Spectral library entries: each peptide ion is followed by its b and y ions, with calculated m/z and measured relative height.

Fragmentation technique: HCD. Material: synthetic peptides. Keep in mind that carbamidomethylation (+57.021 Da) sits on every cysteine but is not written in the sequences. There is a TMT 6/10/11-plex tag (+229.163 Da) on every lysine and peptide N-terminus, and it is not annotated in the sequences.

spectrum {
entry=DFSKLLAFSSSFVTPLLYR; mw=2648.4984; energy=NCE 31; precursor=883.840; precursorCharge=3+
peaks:
617.384 Th, 100 b7++
581.865 Th, 83 b6++
690.918 Th, 68 b8++
734.434 Th, 48 b9++
1269.684 Th, 42 y11
525.323 Th, 41 b5++
944.535 Th, 41 b13++
821.466 Th, 40 b11++
995.059 Th, 39 b14++
1487.789 Th, 33 y13
861.519 Th, 31 y7
895.000 Th, 31 b12++
762.451 Th, 30 y6
1416.752 Th, 30 y12
1182.652 Th, 29 y10
661.403 Th, 27 y5
777.950 Th, 27 b10++
1008.588 Th, 26 y8
1095.620 Th, 26 y9
1153.161 Th, 22 y18++
175.119 Th, 17 y1
345.197 Th, 14 b1
468.781 Th, 13 b4++
1156.669 Th, 9 b17++
1600.873 Th, 8 y14
1036.111 Th, 7 y16++
1079.627 Th, 6 y17++
1100.127 Th, 6 b16++
1233.761 Th, 5 b7
1238.201 Th, 4 b18++
}

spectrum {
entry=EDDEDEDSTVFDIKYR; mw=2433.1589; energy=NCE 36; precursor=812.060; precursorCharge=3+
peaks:
404.766 Th, 100 y4++
679.388 Th, 76 y9++
833.336 Th, 65 b5
589.267 Th, 51 b3
1077.406 Th, 42 b7
474.240 Th, 32 b2
175.119 Th, 28 y1
718.309 Th, 28 b4
808.524 Th, 27 y4
1070.620 Th, 27 y6
801.422 Th, 25 y11++
359.213 Th, 17 b1
962.379 Th, 17 b6
535.813 Th, 13 y6++
923.551 Th, 12 y5
980.971 Th, 11 y14++
1130.531 Th, 11 b15++
1169.688 Th, 11 y7
462.279 Th, 10 y5++
585.348 Th, 9 y7++
635.871 Th, 9 y8++
695.440 Th, 9 y3
736.901 Th, 9 y10++
338.182 Th, 8 y2
1164.438 Th, 7 b8
1265.485 Th, 7 b9
348.224 Th, 6 y3++
1038.484 Th, 6 y15++
858.936 Th, 5 y12++
1048.999 Th, 4 b14++
1270.736 Th, 3 y8
1357.768 Th, 3 y9
1364.554 Th, 3 b10
1626.649 Th, 2 b12
}

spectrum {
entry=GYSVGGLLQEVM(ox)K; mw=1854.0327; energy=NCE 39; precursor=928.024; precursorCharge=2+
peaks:
537.287 Th, 100 b3
376.276 Th, 96 y1
450.255 Th, 68 b2
287.192 Th, 66 b1
863.482 Th, 63 b7
750.398 Th, 61 b6
636.355 Th, 56 b4
1105.649 Th, 35 y7
976.567 Th, 33 b8
693.377 Th, 32 b5
1233.668 Th, 24 b10
1104.625 Th, 23 b9
523.311 Th, 14 y2
1332.736 Th, 12 b11
622.380 Th, 7 y3
879.481 Th, 5 y5
}

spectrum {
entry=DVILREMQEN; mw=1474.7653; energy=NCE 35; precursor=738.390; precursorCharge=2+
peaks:
345.197 Th, 100 b1
672.363 Th, 84 b9++
557.350 Th, 71 b3
444.266 Th, 47 b2
607.842 Th, 41 b8++
670.434 Th, 36 b4
133.061 Th, 30 y1
478.292 Th, 26 b6++
1131.583 Th, 25 y9
413.771 Th, 23 b5++
543.813 Th, 14 b7++
1032.514 Th, 13 y8
919.430 Th, 9 y7
806.346 Th, 7 y6
262.103 Th, 6 y2
1086.618 Th, 6 b7
390.162 Th, 4 y3
1214.677 Th, 4 b8
955.577 Th, 3 b6
826.535 Th, 2 b5
}

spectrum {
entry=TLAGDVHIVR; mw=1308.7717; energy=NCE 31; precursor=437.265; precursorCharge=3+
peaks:
687.387 Th, 100 b5
262.669 Th, 75 y4++
387.271 Th, 58 y3
524.330 Th, 39 y4
312.203 Th, 33 y5++
786.456 Th, 20 b6
444.302 Th, 17 b2
274.187 Th, 16 y2
175.119 Th, 14 y1
572.361 Th, 11 b4
462.261 Th, 10 b7++
515.339 Th, 10 b3
331.218 Th, 9 b1
623.399 Th, 5 y5
795.447 Th, 5 y7
866.484 Th, 3 y8
398.227 Th, 2 y7++
433.746 Th, 2 y8++
738.426 Th, 2 y6
490.288 Th, 1 y9++
518.803 Th, 1 b8++
979.568 Th, 1 y9
}

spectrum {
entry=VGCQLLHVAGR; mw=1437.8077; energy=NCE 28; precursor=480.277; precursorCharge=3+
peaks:
539.305 Th, 100 y5
674.349 Th, 74 b4
402.246 Th, 58 y4
270.156 Th, 54 y5++
787.433 Th, 54 b5
652.389 Th, 43 y6
900.517 Th, 37 b6
303.178 Th, 33 y3
546.291 Th, 21 b3
519.292 Th, 20 b7++
175.119 Th, 10 y1
326.698 Th, 9 y6++
765.473 Th, 9 y7
386.260 Th, 8 b2
232.140 Th, 5 y2
555.795 Th, 5 y10++
329.239 Th, 4 b1
568.826 Th, 4 b8++
383.240 Th, 3 y7++
604.345 Th, 2 b9++
1110.584 Th, 2 y10
632.855 Th, 1 b10++
893.532 Th, 1 y8
}

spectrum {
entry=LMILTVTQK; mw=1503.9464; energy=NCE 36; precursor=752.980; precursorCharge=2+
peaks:
474.295 Th, 100 b2
587.379 Th, 76 b3
343.254 Th, 75 b1
605.382 Th, 65 y3
918.582 Th, 61 y6
805.498 Th, 60 y5
700.463 Th, 51 b4
376.276 Th, 42 y1
801.511 Th, 41 b5
1162.707 Th, 40 y8
704.450 Th, 31 y4
504.334 Th, 29 y2
1031.666 Th, 25 y7
900.579 Th, 21 b6
1001.627 Th, 15 b7
1129.685 Th, 7 b8
}

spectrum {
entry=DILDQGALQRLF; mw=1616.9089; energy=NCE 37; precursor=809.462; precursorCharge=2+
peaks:
932.531 Th, 100 y8
686.392 Th, 96 b4
345.197 Th, 63 b1
942.509 Th, 45 b7
670.380 Th, 42 b10++
458.281 Th, 31 b2
1273.726 Th, 29 y11
571.365 Th, 25 b3
871.472 Th, 23 b6
1160.642 Th, 22 y10
1047.558 Th, 21 y9
1055.593 Th, 20 b8
814.451 Th, 16 b5
804.473 Th, 15 y7
726.922 Th, 11 b11++
1183.652 Th, 7 b9
563.330 Th, 6 y4
676.414 Th, 6 y5
435.271 Th, 5 y3
279.170 Th, 4 y2
747.451 Th, 4 y6
166.086 Th, 3 y1
}

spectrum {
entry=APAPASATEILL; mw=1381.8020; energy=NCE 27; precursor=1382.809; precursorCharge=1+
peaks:
1138.631 Th, 100 b10
1251.715 Th, 91 b11
1082.609 Th, 60 y11
1025.547 Th, 57 b9
469.297 Th, 45 b3
795.456 Th, 27 b7
301.207 Th, 24 b1
637.387 Th, 24 b5
914.519 Th, 24 y9
896.504 Th, 20 b8
724.419 Th, 16 b6
398.260 Th, 3 b2
}

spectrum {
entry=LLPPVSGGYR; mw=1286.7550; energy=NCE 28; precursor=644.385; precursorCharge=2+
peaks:
456.338 Th, 100 b2
832.431 Th, 75 y8
343.254 Th, 51 b1
945.515 Th, 19 y9
175.119 Th, 10 y1
416.719 Th, 6 y8++
749.512 Th, 6 b5
735.378 Th, 5 y7
950.587 Th, 4 b8
1113.651 Th, 3 b9
539.257 Th, 2 y5
553.391 Th, 2 b3
836.544 Th, 2 b6
452.225 Th, 1 y4
}

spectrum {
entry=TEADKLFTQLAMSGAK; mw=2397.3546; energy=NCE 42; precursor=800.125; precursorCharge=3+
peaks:
746.924 Th, 100 b9++
376.276 Th, 93 y1
646.325 Th, 93 b4
591.366 Th, 86 y4
793.444 Th, 67 y6
722.407 Th, 58 y5
504.334 Th, 52 y3
632.371 Th, 50 b7++
502.295 Th, 49 b5++
682.895 Th, 47 b8++
803.466 Th, 41 b10++
558.837 Th, 39 b6++
460.260 Th, 38 b2
906.528 Th, 30 y7
838.985 Th, 27 b11++
447.313 Th, 24 y2
331.218 Th, 22 b1
1034.587 Th, 20 y8
1135.634 Th, 20 y9
877.026 Th, 14 y12++
1282.703 Th, 12 y10
531.298 Th, 11 b3
1003.582 Th, 11 b5
1116.667 Th, 8 b6
1263.735 Th, 8 b7
934.539 Th, 7 y13++
904.505 Th, 5 b12++
1492.841 Th, 5 b9
948.021 Th, 4 b13++
970.058 Th, 4 y14++
1364.783 Th, 4 b8
1395.787 Th, 4 y11
976.532 Th, 3 b14++
}

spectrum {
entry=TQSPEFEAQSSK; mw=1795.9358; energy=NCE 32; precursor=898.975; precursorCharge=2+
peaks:
1251.642 Th, 100 y9
546.308 Th, 94 b3
459.276 Th, 61 b2
749.435 Th, 53 y5
550.340 Th, 46 y3
331.218 Th, 43 b1
1048.515 Th, 42 b7
1338.674 Th, 40 y10
772.404 Th, 35 b5
376.276 Th, 31 y1
1025.547 Th, 31 y7
463.308 Th, 27 y2
678.398 Th, 26 y4
878.478 Th, 25 y6
1119.552 Th, 22 b8
1247.611 Th, 22 b9
1466.732 Th, 21 y11
919.472 Th, 17 b6
1334.643 Th, 12 b10
1421.675 Th, 10 b11
1154.589 Th, 8 y8
626.325 Th, 7 y9++
669.841 Th, 2 y10++
}

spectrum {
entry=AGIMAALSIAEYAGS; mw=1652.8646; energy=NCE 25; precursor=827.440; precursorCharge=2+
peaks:
857.512 Th, 100 b7
944.544 Th, 76 b8
1257.707 Th, 67 b11
744.428 Th, 52 b6
1057.628 Th, 48 b9
397.172 Th, 43 y4
1128.665 Th, 38 b10
673.390 Th, 33 b5
602.353 Th, 19 b4
597.251 Th, 14 y6
1420.771 Th, 14 b12
471.313 Th, 10 b3
234.108 Th, 5 y3
}